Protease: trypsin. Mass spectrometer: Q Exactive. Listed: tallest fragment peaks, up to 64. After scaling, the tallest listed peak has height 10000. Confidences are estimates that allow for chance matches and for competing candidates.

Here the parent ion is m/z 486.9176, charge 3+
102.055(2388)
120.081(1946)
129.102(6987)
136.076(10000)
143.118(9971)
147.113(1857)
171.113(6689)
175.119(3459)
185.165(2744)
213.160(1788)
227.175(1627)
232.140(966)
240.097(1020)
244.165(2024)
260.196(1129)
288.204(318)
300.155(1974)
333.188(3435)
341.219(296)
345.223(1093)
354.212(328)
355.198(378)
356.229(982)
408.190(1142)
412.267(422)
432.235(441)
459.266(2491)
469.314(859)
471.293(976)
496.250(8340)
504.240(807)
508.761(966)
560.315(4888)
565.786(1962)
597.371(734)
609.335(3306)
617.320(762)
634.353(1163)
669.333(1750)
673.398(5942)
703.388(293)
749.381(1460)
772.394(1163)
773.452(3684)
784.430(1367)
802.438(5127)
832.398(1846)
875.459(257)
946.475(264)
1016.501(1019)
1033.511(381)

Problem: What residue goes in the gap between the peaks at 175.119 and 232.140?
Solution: The residue matching the gap of 57.021 is glycine (G), residue mass 57.021.

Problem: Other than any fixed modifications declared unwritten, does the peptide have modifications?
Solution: Negative.

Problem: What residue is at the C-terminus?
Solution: Arginine (R)

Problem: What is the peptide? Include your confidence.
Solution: EQGKPFYLYTGR (confidence 0.99)

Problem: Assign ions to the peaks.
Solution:
m/z 175.119: y1
m/z 232.140: y2
m/z 333.188: y3
m/z 496.250: y4
m/z 609.335: y5
m/z 772.394: y6
m/z 508.761: y8²⁺
m/z 240.097: b2-H2O
m/z 669.333: b6-H2O
m/z 832.398: b7-H2O
m/z 102.055: a1
m/z 408.190: int. PFY
m/z 120.081: F immonium
m/z 136.076: Y immonium
Probably co-isolated: GLELTNGLR, charge 2, m/z 486.78; its peaks: b2 171.113, y2 288.204, b3 300.155, y3 345.223, y4 459.266, y5 560.315, y6 673.398, y7 802.438